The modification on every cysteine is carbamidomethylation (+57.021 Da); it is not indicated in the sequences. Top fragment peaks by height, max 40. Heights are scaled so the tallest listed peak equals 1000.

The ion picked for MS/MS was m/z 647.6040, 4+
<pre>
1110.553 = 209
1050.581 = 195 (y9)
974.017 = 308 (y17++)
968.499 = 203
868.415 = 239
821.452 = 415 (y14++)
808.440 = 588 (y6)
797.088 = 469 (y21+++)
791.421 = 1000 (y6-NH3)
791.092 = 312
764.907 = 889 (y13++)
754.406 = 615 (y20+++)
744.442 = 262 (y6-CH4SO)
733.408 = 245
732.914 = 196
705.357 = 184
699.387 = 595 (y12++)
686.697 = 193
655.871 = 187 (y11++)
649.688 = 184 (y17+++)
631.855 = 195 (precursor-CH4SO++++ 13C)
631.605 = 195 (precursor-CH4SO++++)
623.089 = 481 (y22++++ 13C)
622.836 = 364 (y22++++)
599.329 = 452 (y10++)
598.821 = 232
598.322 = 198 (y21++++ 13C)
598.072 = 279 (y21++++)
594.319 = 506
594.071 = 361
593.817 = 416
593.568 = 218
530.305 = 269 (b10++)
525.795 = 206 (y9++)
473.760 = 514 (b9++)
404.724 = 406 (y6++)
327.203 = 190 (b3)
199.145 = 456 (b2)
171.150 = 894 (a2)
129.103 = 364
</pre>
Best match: VVQGKEPAHLMSLFGGKPM[Oxidation]IIYR
ID confidence: very likely
Theoretical neutral mass: 2586.3815 Da | Intensity explained: 74% | Cleavages seen: 11 of 22 | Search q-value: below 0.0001 | From protein: Gelsolin (GSN, Q3SX14) | Stretches of unproven order: G4-E6, P7-H9, G15-K17, P18-R23

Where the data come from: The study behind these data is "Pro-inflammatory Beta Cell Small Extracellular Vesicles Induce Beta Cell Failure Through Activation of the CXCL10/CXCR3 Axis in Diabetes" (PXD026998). This one is from Mus musculus. Sample details: strain: MIN6; material: small extracellular vesicles from beta cells; treatment: pro-inflammatory cytokines. Protein digestion was performed with trypsin. How were the spectra acquired? On Orbitrap Fusion Lumos, using HCD.